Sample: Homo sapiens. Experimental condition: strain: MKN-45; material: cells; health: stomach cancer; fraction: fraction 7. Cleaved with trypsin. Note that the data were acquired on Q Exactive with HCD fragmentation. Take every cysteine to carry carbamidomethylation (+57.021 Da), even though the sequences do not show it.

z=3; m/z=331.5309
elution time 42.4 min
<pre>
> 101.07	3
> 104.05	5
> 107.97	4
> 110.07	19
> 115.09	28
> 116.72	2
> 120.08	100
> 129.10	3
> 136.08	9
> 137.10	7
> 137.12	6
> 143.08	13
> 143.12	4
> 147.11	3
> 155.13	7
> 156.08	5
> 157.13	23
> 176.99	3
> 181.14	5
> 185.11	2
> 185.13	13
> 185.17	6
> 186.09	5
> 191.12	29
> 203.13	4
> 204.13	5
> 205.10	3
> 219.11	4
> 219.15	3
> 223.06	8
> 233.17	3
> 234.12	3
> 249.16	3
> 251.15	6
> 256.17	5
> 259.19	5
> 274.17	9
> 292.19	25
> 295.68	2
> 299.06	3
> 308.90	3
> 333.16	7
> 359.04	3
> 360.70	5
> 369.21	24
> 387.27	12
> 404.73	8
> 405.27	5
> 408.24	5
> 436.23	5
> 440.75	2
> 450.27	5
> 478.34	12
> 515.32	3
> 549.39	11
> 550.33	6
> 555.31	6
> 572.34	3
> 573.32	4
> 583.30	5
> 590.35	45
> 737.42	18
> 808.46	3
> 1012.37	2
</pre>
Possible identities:
1. LAAFGQLHK[Label:13C(6)15N(2)]: secure, 99%
PTMs: a heavy SILAC label on K9 | Calculated monoisotopic mass: 991.5694 Da | Precursor mass error: +1.4 ppm | Intensity explained: 71% | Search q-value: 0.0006 | Source protein: Interleukin enhancer-binding factor 3 (ILF3, Q12906) | Protein positions: 324-332 | Neutral mass: 991.571 Da | Order not shown by the fragments: L1-A2, G5-Q6
Ion assignments:
155.13 → y1
292.19 → y2
405.27 → y3
590.35 → y5
295.68 → y5++
737.42 → y6
369.21 → y6++
808.46 → y7
404.73 → y7++
185.13 → b2
256.17 → b3
137.12 → y1-H2O
274.17 → y2-H2O
573.32 → y5-NH3
360.70 → y6-NH3++
157.13 → a2
115.09 → internal-AA-CO
143.08 → internal-AA
186.09 → internal-GQ
191.12 → internal-AF-CO
205.10 → internal-FG
219.11 → internal-AF
251.15 → internal-LH
333.16 → internal-FGQ
436.23 → internal-GQLH
101.07 → Imm-Q
110.07 → Imm-H
120.08 → Imm-F